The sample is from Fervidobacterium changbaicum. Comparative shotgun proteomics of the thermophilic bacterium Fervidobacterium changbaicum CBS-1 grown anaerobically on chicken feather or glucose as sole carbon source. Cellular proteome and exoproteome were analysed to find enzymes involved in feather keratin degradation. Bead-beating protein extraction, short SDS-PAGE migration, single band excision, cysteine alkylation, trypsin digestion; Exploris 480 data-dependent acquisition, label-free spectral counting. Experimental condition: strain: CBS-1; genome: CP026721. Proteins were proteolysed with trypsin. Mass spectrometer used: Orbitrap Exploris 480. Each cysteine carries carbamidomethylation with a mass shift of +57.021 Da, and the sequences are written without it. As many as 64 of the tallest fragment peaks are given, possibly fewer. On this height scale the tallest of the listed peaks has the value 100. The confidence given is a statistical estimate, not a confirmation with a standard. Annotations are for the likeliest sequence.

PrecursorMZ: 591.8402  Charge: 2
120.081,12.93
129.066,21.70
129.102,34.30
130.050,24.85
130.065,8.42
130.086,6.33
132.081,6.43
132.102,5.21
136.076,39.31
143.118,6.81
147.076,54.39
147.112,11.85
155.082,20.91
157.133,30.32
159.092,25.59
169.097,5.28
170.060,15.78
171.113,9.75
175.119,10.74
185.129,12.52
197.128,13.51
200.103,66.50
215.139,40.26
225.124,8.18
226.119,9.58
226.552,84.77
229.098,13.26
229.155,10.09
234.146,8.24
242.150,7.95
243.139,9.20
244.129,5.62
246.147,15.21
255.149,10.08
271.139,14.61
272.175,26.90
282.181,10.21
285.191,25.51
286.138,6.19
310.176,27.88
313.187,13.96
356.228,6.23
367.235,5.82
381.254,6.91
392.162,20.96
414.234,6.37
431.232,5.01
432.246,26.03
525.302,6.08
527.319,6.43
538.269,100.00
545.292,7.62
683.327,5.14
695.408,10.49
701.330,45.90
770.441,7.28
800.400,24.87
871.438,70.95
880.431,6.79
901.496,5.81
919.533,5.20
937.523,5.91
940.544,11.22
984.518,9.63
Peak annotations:
129.066	y1-H2O
130.050	y1-NH3
147.076	y1
215.139	a2
225.124	b2-H2O
243.139	b2
246.147	y2
527.319	y5
770.441	y7
919.533	b9-H2O
937.523	b9
940.544	y9
ID: ELGLDKPAIVQ (high)
Chemical formula: C53H91N13O17
Calculated mass: 1181.6656 Da
Intensity explained: 18%
Bond coverage: 5 of 10
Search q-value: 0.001
Source protein: ABC transporter permease (CBS1_06680, A0ABX5QSQ9)
Measured neutral mass: 1181.666 Da
Termini: one end was not made by the enzyme